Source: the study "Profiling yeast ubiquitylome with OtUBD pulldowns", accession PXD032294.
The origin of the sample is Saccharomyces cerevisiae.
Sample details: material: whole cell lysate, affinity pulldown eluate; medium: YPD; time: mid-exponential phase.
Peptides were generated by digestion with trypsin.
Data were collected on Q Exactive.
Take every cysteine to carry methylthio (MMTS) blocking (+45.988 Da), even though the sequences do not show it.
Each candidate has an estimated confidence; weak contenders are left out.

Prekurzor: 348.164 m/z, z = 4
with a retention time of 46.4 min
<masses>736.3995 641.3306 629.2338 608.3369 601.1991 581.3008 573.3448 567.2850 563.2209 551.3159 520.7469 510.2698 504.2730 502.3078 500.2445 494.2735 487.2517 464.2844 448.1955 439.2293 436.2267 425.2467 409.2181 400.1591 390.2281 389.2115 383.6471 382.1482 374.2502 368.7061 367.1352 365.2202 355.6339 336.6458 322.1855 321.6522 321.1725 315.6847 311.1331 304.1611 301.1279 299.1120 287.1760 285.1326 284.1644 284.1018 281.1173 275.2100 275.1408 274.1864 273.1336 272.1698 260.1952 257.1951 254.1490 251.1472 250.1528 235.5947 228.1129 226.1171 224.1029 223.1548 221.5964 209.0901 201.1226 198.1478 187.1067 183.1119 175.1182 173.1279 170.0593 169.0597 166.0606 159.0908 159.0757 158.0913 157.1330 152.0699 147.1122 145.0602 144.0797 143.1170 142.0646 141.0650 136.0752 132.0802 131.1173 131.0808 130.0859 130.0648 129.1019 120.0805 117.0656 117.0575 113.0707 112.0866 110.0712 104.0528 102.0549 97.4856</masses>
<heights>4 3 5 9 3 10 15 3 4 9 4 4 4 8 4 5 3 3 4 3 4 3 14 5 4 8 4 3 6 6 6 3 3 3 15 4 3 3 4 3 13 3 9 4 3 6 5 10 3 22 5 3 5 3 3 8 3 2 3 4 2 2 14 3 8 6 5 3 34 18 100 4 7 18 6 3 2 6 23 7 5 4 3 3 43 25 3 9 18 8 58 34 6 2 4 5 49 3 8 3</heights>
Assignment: WYHFDHNDKK
Confidence: 99%
Also possible: none close
Modifications: none; Chemical formula: C65H84N18O17; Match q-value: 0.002; From protein: Proteasome subunit beta type-6 (PRE7, P23724); Location: 93-102; Organism: Saccharomyces cerevisiae; Order not fixed by the main ion series: W1-Y2, H3-D5
Peak assignments: 147.1122 [y1], 275.2100 [y2], 390.2281 [y3], 504.2730 [y4], 641.3306 [y5], 321.1725 [y5^2], 520.7469 [y8^2], 129.1019 [y1-H2O], 130.0859 [y1-NH3], 257.1951 [y2-H2O], 187.1067 [y3-NH3^2], 487.2517 [y4-NH3], 367.1352 [DHN internal], 400.1591 [HFD internal], 448.1955 [YHF internal], 563.2209 [YHFD internal], 110.0712 [imm(H)], 120.0805 [imm(F)], 136.0752 [imm(Y)], 159.0908 [imm(W)]